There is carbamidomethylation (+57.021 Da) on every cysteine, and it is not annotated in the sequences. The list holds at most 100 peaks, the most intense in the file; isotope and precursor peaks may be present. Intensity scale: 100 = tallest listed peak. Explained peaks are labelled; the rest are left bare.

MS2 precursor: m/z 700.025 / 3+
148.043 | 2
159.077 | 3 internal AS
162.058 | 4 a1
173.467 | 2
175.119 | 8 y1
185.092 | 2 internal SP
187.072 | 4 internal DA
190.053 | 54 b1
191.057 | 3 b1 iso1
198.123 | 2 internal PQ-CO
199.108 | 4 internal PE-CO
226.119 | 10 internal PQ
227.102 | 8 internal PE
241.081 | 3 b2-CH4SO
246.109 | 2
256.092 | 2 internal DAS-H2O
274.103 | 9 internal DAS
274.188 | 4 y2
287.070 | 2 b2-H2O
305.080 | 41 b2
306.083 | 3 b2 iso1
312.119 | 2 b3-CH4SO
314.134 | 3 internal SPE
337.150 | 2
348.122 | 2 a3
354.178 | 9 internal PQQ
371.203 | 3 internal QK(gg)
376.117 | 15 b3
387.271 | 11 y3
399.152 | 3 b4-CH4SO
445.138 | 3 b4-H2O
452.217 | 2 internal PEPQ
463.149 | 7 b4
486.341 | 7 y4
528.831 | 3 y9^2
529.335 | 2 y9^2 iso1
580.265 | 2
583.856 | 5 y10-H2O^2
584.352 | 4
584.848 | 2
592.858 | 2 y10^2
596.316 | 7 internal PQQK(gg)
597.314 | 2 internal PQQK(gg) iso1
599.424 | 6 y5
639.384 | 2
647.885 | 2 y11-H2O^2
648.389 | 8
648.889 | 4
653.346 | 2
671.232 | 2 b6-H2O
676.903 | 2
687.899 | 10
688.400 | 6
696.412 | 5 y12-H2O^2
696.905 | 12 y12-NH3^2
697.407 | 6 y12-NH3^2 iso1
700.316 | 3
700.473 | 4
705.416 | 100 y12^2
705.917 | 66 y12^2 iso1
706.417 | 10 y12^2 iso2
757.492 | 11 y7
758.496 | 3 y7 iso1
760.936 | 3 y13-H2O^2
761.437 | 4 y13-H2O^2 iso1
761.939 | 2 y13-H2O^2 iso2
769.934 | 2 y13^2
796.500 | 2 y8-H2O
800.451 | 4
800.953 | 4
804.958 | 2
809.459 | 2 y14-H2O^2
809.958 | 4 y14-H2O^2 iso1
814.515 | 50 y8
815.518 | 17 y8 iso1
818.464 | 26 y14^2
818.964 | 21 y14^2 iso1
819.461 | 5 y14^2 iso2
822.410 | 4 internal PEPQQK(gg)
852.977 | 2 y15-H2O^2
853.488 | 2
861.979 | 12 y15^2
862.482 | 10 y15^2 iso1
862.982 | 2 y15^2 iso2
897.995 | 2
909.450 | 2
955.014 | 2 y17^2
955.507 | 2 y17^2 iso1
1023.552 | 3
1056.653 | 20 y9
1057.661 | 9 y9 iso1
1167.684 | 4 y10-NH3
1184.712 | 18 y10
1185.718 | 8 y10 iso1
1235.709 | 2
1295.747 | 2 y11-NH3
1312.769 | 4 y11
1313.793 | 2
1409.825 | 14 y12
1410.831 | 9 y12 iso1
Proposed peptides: {"(ac)-M(ox)DASPEPQQK(gg)GGTLVLVR": "almost certain"}
Modified residues: acetylation on the N-terminus, oxidation on M1 and a diglycine remnant of ubiquitin on K10; Elemental formula: C88H148N26O31S; Theoretical neutral mass: 2097.0525 Da; Intensity explained: 90%; Protein: Sulfate anion transporter 1 (Slc26a1, P58735); Residues: 1-18; Organism: Mus musculus; Stretches of unproven order: G12-T13

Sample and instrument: Source organism: Mus musculus. The sample: material: liver tissue; health: hepatocellular carcinoma. Digestion enzyme: trypsin. Instrument: Orbitrap Fusion; fragmentation: HCD.